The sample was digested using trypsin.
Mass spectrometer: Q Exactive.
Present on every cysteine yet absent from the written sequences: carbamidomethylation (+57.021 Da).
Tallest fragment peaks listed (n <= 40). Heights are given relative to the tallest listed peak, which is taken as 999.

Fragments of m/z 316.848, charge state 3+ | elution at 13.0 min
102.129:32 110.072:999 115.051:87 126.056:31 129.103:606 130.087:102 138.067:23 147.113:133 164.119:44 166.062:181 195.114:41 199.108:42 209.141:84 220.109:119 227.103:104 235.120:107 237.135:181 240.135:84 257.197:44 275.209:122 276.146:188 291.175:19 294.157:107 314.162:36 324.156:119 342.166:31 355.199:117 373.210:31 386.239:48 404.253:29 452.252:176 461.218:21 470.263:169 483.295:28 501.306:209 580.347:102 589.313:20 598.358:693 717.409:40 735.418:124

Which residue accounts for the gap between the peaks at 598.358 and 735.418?
The observed gap, 137.060, agrees with the residue mass of histidine (H), 137.059.

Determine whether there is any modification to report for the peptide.
None.

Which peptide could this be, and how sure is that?
* GGVHPPEKK	near certain

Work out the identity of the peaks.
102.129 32 unknown
110.072 999 imm. H
115.051 87 b2
126.056 31 unknown
129.103 606 y1-H2O
130.087 102 y1-NH3
138.067 23 unknown
147.113 133 y1
164.119 44 unknown
166.062 181 unknown
195.114 41 internal PP
199.108 42 internal PE-CO
209.141 84 internal VH-CO
220.109 119 unknown
227.103 104 internal PE
235.120 107 internal HP
237.135 181 internal VH
240.135 84 unknown
257.197 44 y2-H2O
275.209 122 y2
276.146 188 unknown
291.175 19 unknown
294.157 107 internal GVH
314.162 36 unknown
324.156 119 internal PPE
342.166 31 unknown
355.199 117 internal PEK
373.210 31 unknown
386.239 48 y3-H2O
404.253 29 y3
452.252 176 internal PPEK
461.218 21 internal HPPE
470.263 169 unknown
483.295 28 y4-H2O
501.306 209 y4
580.347 102 y5-H2O
589.313 20 unknown
598.358 693 y5
717.409 40 y6-H2O
735.418 124 y6

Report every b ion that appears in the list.
b2.

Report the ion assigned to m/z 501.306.
The ion observed at m/z 501.306 is y4. It represents the last 4 residues (PEKK), charge 1+.

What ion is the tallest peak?
What appears at m/z 110.072 is imm. H, namely the immonium ion of histidine.